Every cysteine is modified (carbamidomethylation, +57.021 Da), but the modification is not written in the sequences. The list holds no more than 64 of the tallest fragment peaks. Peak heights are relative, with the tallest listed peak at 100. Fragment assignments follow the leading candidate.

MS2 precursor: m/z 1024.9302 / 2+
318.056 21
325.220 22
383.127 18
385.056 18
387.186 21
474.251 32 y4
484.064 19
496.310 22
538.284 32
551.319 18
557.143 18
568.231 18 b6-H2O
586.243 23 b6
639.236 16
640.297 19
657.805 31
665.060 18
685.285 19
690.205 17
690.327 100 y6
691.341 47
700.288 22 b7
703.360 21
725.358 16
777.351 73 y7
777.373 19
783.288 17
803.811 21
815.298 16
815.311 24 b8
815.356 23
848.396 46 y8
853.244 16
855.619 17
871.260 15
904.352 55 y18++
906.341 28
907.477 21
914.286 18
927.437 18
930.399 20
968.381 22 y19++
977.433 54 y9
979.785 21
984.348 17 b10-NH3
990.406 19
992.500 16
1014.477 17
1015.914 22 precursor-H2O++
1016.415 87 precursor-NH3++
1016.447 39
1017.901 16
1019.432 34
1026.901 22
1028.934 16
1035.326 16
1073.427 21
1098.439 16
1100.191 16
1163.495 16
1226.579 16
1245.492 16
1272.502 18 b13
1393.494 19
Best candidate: LQDGGDNDDAAEASSEPTEK
Confidence: near certain, 99%
PTMs: none
Elemental formula: C80H125N23O40
Precursor error: +0.2 ppm
Intensity explained: 38%
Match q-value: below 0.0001
Protein: Protein phosphatase Slingshot homolog 3 (SSH3, Q8TE77)
Position in protein: 48-67
Protein's organism: Homo sapiens
Neutral mass: 2047.846 Da
Termini: one end was not made by the enzyme

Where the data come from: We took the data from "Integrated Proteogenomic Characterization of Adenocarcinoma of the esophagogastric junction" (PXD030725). Species sampled: Homo sapiens. Experimental condition: material: esophagogastric junction tissue. Protease: trypsin. Mass spectrometer: autoflex.